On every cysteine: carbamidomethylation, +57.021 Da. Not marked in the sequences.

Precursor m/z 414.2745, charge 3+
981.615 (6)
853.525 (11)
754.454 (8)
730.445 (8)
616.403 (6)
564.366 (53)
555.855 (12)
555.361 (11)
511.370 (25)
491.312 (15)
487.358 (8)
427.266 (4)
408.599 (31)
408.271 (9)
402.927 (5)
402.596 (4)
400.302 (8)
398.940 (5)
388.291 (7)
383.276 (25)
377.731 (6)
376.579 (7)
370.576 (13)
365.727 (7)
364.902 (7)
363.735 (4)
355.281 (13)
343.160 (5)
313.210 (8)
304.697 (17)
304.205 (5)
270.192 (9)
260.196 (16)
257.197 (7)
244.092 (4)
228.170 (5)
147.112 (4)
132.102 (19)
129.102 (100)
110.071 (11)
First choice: RIIKNEVKKL (near certain, 99%)
Formula: C56H105N17O14 | Matched intensity: 56% | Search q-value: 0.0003 | Measured neutral mass: 1239.802 Da
Fragment matches: y1 132.102 | y2 260.196 | y3 388.291 | y4 487.358 | y5 616.403 | y6 730.445 | y6++ 365.727 | b2 270.192 | b3 383.276 | b4 511.370 | b5++ 313.210 | b6 754.454 | b6++ 377.731 | b7 853.525 | b7++ 427.266 | b8 981.615 | b8++ 491.312 | b9++ 555.361 | b5-H2O++ 304.205 | b5-NH3++ 304.697 | a3 355.281 | precursor-H2O+++ 408.271 | precursor-NH3+++ 408.599 | int. VK 228.170 | int. NE 244.092 | int. KK 257.197 | int. NEV 343.160

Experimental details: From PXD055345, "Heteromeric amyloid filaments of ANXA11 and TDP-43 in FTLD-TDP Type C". The sample was taken from Homo sapiens. Sample conditions: material: prefrontal cortex, sarkosyl-insoluble filament extract; clinical group: FTLD-TDP type C; extract: sarkosyl-insoluble, chymotrypsin digest; fraction: 2. enzyme=chymotrypsin. Instrument: Q Exactive Plus (fragmentation by HCD).